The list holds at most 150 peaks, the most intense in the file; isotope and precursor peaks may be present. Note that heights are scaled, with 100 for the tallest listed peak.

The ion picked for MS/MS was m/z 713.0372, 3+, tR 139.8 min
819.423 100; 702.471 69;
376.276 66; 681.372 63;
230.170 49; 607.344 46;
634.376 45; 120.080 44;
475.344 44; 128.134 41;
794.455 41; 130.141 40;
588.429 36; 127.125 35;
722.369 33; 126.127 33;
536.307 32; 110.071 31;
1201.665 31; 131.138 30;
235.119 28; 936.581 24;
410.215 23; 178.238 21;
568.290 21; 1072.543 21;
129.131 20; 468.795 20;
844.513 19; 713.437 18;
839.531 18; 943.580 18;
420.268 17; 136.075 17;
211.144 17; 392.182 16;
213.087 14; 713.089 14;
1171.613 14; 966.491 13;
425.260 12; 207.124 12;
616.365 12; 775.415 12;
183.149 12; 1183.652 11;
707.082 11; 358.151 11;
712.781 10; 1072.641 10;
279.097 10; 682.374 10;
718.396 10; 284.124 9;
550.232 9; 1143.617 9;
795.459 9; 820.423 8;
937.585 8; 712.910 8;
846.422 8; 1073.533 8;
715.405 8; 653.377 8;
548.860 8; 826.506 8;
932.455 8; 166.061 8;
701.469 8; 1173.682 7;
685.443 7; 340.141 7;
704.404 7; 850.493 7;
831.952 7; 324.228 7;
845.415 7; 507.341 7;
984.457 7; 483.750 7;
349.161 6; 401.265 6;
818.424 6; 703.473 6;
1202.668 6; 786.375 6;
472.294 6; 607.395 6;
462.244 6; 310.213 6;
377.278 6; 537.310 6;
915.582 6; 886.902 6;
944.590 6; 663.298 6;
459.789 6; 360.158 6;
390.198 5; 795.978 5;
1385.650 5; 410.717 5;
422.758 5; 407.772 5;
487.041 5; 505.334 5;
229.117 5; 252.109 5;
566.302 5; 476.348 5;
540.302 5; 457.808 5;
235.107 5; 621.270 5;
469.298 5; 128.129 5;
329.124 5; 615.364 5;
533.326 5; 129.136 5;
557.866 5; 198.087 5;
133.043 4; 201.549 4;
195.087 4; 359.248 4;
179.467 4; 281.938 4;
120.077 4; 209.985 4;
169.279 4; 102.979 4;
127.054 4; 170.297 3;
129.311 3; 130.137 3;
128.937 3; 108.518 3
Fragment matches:
| m/z | ion |
|---|---|
| 376.276 | y1 |
| 536.307 | y2 |
| 607.344 | y3 |
| 722.369 | y4 |
| 819.423 | y5 |
| 410.215 | y5^2 |
| 966.491 | y6 |
| 483.750 | y6^2 |
| 195.087 | b2 |
| 358.151 | b3 |
| 568.290 | b5 |
| 681.372 | b6 |
| 794.455 | b7 |
| 1072.543 | b9 |
| 1171.613 | b10 |
| 359.248 | y1-17 |
| 340.141 | b3-18 |
| 653.377 | a6 |
| 1143.617 | a10 |
| 284.124 | int PDA |
| 324.228 | int PLI |
| 360.158 | int FPD |
| 392.182 | int IYD |
| 715.405 | int PLIIYD |
| 110.071 | immonium H |
| 120.080 | immonium F |
| 133.043 | immonium C(cam) |
| 136.075 | immonium Y |
| 230.170 | intact tag |
| 126.127 | tag reporter |
| 127.125 | tag reporter |
| 128.129 | tag reporter |
| 128.134 | tag reporter |
| 129.131 | tag reporter |
| 129.136 | tag reporter |
| 130.137 | tag reporter |
| 130.141 | tag reporter |
| 131.138 | tag reporter |
| 377.278 | y1+i |
| 410.717 | y5^2+i |
| 537.310 | y2+i |
| 682.374 | b6+i |
| 795.459 | b7+i |
| 820.423 | y5+i |
Assignment: HGYPLIIYDVFPDAC[Carbamidomethyl]K[TMT6plex], 99%
Molecular formula: C98[13C]4H150N21[15N]O26S
Precursor mass error: -0.9 ppm
Intensity explained: 51%
Bonds covered: 12 of 15
Protein: 3-hydroxyisobutyrate dehydrogenase (HIBADH, A0ABI7XB76)
Protein positions: 61-76
Species: Felis catus
Order not shown by the fragments: H1-G2, P4-L5, Y8-D9

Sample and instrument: Sample source (organism): Felis catus. Experimental condition: material: kidney medulla. The proteins underwent trypsin digestion. These spectra were measured on Orbitrap Fusion Lumos.